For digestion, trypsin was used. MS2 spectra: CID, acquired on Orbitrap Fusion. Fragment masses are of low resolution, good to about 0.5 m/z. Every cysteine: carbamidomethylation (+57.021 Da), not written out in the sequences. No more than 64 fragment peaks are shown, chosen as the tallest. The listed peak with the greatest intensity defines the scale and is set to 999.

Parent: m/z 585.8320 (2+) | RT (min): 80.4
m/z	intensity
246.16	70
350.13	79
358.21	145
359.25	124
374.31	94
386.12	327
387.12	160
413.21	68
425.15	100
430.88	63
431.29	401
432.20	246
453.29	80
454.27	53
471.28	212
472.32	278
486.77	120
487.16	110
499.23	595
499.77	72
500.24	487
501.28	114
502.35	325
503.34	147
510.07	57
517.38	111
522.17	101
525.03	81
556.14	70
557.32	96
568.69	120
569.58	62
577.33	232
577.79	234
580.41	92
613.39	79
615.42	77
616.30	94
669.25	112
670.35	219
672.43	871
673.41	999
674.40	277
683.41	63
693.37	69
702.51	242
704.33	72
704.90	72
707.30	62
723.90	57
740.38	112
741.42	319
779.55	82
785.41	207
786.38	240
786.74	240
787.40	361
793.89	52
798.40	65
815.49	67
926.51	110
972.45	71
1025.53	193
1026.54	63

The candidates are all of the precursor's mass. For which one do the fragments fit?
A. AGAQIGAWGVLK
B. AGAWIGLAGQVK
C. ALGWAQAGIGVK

Candidate B.

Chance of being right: 99%
Peak annotations: 246.16 -> y2 | 358.21 -> a4 | 374.31 -> y3 | 386.12 -> b4 | 413.21 -> y4-H2O | 431.29 -> y4 | 471.28 -> a5 | 499.23 -> b5 | 502.35 -> y5 | 503.34 -> y5 13C | 556.14 -> b6 | 615.42 -> y6 | 669.25 -> b7 | 672.43 -> y7 | 740.38 -> b8 | 785.41 -> y8 | 1025.53 -> y10-NH3 | 1026.54 -> y10-NH3 13C